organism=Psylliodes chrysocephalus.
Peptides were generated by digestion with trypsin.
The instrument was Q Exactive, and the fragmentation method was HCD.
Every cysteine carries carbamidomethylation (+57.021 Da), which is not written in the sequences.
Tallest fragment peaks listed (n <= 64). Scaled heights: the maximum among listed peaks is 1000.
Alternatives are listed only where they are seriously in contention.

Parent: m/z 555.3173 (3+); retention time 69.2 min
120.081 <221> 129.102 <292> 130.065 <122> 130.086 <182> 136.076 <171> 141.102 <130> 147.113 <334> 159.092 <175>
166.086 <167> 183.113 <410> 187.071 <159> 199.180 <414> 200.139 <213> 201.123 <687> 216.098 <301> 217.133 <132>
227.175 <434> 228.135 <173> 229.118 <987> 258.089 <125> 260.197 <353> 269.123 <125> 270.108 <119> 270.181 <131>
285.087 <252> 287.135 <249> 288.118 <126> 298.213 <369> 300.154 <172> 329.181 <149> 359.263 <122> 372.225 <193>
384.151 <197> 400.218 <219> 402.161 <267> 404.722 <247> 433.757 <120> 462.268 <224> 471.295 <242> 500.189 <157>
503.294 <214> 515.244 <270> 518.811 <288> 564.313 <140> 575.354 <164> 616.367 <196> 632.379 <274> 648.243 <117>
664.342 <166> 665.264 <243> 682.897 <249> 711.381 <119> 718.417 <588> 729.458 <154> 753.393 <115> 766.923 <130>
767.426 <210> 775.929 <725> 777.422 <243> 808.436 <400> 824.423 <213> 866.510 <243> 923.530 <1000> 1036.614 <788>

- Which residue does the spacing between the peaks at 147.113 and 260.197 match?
  The distance between the peaks is 113.084, which fits the residue mass of leucine or isoleucine (L/I), 113.084.

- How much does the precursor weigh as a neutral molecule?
  1662.930 Da, calculated as (m/z − 1.00728) × 3.

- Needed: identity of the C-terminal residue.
  Lysine [K].

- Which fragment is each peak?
  y1 +K: 147.113
y2 +L: 260.197
y3 +V: 359.263
y5 +QE: 616.367
y7 +HI: 866.510
y7^2+: 433.757
y8 +G: 923.530
y8^2+: 462.268
y9 +I: 1036.614
y9^2+: 518.811
y10^2+ +I: 575.354
y11^2+ +N: 632.379
y12^2+ +T: 682.897
y13^2+ +A: 718.417
y14^2+ +D: 775.929
b2 +ID: 229.118
b3 +A: 300.154
b5 +TN: 515.244
y1-H2O: 129.102
y1-NH3: 130.086
y14-H2O^2+: 766.923
a2: 201.123
int(DA): 187.071
int(II-CO): 199.180
int(NI-CO): 200.139
int(TN): 216.098
int(II): 227.175
int(NI): 228.135
int(ATN-H2O): 269.123
int(DAT-H2O): 270.108
int(ATN): 287.135
int(DAT): 288.118
int(TNI): 329.181
int(ATNI): 400.218
int(DATN): 402.161
y14-H2O^2+ M+1: 767.426

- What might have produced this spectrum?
  IDATNIIGHIQEVLK
Confidence in the match: 0.99